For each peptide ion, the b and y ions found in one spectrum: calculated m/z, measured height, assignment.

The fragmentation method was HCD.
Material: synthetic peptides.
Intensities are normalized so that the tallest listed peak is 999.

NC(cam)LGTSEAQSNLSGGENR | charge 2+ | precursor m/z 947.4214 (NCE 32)
175.119 79 (y1), 275.081 999 (b2), 289.162 195 (y2), 388.165 413 (b3), 418.204 38 (y3),
445.186 95 (b4), 475.226 95 (y4), 532.247 343 (y5), 546.234 67 (b5), 566.771 8 (y11++),
619.279 566 (y6), 633.266 14 (b6), 732.363 178 (y7), 762.309 24 (b7), 810.385 40 (y16++),
833.346 29 (b8), 846.406 197 (y8), 890.400 8 (y17++), 933.438 573 (y9), 961.404 13 (b9),
1048.436 10 (b10), 1061.497 390 (y10), 1132.534 542 (y11), 1261.577 278 (y12), 1275.563 14 (b12),
1348.609 450 (y13), 1449.656 218 (y14), 1506.678 652 (y15), 1619.762 194 (y16)

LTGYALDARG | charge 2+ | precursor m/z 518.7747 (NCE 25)
215.139 342 (b2), 232.140 8 (y2), 272.160 31 (b3), 301.666 5 (y6++), 303.178 119 (y3),
383.198 26 (y7++), 411.709 20 (y8++), 418.204 133 (y4), 435.224 41 (b4), 462.233 79 (y9++),
481.259 8 (b9++), 506.261 48 (b5), 531.289 242 (y5), 602.326 452 (y6), 619.345 14 (b6),
734.372 12 (b7), 765.389 124 (y7), 822.410 999 (y8), 923.458 257 (y9)

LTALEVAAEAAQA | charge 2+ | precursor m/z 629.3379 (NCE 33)
215.139 403 (b2), 218.114 999 (y2), 286.176 343 (b3), 289.151 236 (y3), 360.188 211 (y4),
399.260 403 (b4), 489.230 72 (y5), 528.303 337 (b5), 627.371 432 (b6), 698.408 480 (b7),
769.445 528 (b8), 898.488 713 (b9), 969.525 164 (b10)

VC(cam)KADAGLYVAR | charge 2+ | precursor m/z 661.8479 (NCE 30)
175.119 66 (y1), 246.156 60 (y2), 260.106 422 (b2), 345.224 34 (y3), 459.238 152 (b4),
508.288 93 (y4), 532.298 649 (y10++), 574.265 82 (b5), 612.314 662 (y11++), 621.372 34 (y5),
645.302 62 (b6), 678.393 260 (y6), 749.430 383 (y7), 815.408 24 (b8), 864.457 571 (y8),
935.495 999 (y9), 978.471 12 (b9), 1063.589 566 (y10), 1077.540 10 (b10), 1223.620 23 (y11)

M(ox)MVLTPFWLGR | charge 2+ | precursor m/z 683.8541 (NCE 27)
175.119 36 (y1), 232.140 79 (y2), 279.083 587 (b2), 345.224 59 (y3), 378.152 904 (b3),
388.216 27 (y6++), 438.740 27 (y7++), 491.236 82 (b4), 531.304 49 (y4), 592.283 83 (b5),
775.425 859 (y6), 876.473 571 (y7), 989.557 999 (y8), 1088.625 493 (y9), 1219.666 67 (y10)

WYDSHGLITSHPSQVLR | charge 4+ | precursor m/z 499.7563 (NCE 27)
175.119 46 (y1), 288.203 18 (y2), 345.138 14 (b5++), 350.211 669 (y6++), 373.648 10 (b6++),
387.271 29 (y3), 418.741 53 (y7++), 433.204 9 (b11+++), 462.257 45 (y8++), 465.177 8 (b3),
482.272 127 (y13+++), 511.283 286 (y14+++), 512.780 172 (y9++), 515.330 84 (y4), 549.625 330 (y15+++),
569.322 211 (y10++), 602.362 149 (y5), 603.980 999 (y16+++), 607.969 15 (b16+++), 625.864 63 (y11++),
649.302 8 (b11++), 654.375 307 (y12++), 699.415 464 (y6), 722.905 24 (y13++), 766.421 22 (y14++),
823.934 17 (y15++), 836.474 17 (y7), 923.506 12 (y8), 1024.553 9 (y9)